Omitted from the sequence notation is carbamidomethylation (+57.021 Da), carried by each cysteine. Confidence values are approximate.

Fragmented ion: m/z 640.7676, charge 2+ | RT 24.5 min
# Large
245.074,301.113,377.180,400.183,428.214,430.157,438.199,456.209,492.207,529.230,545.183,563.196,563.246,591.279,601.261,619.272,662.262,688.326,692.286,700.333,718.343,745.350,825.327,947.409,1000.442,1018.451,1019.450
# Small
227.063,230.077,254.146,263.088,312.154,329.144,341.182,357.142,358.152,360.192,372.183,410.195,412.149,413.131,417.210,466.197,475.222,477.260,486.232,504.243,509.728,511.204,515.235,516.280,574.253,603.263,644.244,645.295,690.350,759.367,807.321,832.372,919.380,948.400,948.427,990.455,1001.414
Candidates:
1) DSGPVYVNDAED | 99%
Modifications: none
Formula: C53H77N13O24
Precursor error: +0.2 ppm
Cleavages seen: 7 of 11
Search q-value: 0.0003
Protein: Large ribosomal subunit protein bL17 (rplQ, B8H4G0)
Residues: 126-137
Species: Caulobacter vibrioides
Measured neutral mass: 1279.521 Da
Peak labels: [(263.09, "y(2)"), (563.20, "y(5)"), (662.26, "y(6)"), (825.33, "y(7)"), (357.14, "b(4)"), (456.21, "b(5)"), (619.27, "b(6)"), (718.34, "b(7)"), (832.37, "b(8)"), (947.41, "b(9)"), (1018.45, "b(10)"), (245.07, "y(2)-H2O"), (545.18, "y(5)-H2O"), (644.24, "y(6)-H2O"), (807.32, "y(7)-H2O"), (438.20, "b(5)-H2O"), (601.26, "b(6)-H2O"), (700.33, "b(7)-H2O"), (1000.44, "b(10)-H2O"), (1001.41, "b(10)-NH3"), (329.14, "a(4)"), (428.21, "a(5)"), (591.28, "a(6)"), (690.35, "a(7)"), (990.46, "a(10)"), (230.08, "internal-ND"), (301.11, "internal-NDA"), (341.18, "internal-SGPV"), (360.19, "internal-PVY"), (377.18, "internal-YVN"), (400.18, "internal-VNDA"), (430.16, "internal-NDAE"), (492.21, "internal-YVND"), (688.33, "internal-PVYVND")]

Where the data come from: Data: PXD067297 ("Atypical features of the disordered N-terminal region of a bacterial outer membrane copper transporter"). Taxonomy: Caulobacter vibrioides NA1000. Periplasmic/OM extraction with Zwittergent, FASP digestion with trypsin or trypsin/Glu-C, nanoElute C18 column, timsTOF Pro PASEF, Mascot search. Sample details: strain: NA1000; medium: PYE. Digestion: trypsin. Measurements were performed with timsTOF Pro as the instrument.